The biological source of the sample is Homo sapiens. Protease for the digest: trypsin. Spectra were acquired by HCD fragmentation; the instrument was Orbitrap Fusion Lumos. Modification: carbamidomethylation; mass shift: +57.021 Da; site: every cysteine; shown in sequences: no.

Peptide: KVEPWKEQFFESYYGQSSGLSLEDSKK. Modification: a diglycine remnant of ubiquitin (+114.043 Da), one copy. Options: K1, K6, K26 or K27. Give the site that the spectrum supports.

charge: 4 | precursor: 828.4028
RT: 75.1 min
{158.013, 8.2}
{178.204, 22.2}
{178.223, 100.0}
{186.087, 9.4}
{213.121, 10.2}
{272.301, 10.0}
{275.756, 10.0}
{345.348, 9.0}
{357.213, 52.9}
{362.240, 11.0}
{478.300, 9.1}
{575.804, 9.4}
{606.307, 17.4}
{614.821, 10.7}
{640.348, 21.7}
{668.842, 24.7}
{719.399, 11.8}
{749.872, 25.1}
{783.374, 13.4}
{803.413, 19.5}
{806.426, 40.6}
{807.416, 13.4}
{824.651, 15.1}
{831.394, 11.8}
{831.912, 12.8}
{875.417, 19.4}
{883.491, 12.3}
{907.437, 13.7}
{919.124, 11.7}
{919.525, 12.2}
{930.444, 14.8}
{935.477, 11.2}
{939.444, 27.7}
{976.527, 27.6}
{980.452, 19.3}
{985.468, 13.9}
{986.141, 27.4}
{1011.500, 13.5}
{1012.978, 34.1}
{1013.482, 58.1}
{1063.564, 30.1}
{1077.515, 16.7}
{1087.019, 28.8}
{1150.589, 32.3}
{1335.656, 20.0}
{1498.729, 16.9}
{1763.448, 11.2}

The site is K6, that is, KVEPWK(gg)EQFFESYYGQSSGLSLEDSKK. Ion(s) b3 at 357.213, b5 at 640.348 and y24+++ at 985.468: match for K6, no match for K1. The site that agrees with y7 at 806.426, y18++ at 1012.978 and y11 at 1150.589 is K6 and not K26. A modification at K6 accounts for y7 at 806.426, y18++ at 1012.978 and y11 at 1150.589, whereas one at K27 does not.

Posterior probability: 99%
Assigned peaks: 186.087 is internal GQ; 357.213 is b3; 362.240 is y3; 575.804 is y11++; 606.307 is y5; 640.348 is b5; 719.399 is y6; 749.872 is y14++; 783.374 is internal PWK(gg)EQ; 806.426 is y7; 831.394 is y15++; 919.525 is y8; 930.444 is y17-H2O++; 939.444 is y17++; 976.527 is y9; 985.468 is y24+++; 1012.978 is y18++; 1013.482 is y18++ M+1; 1063.564 is y10; 1077.515 is y19-H2O++; 1150.589 is y11; 1335.656 is y13; 1498.729 is y14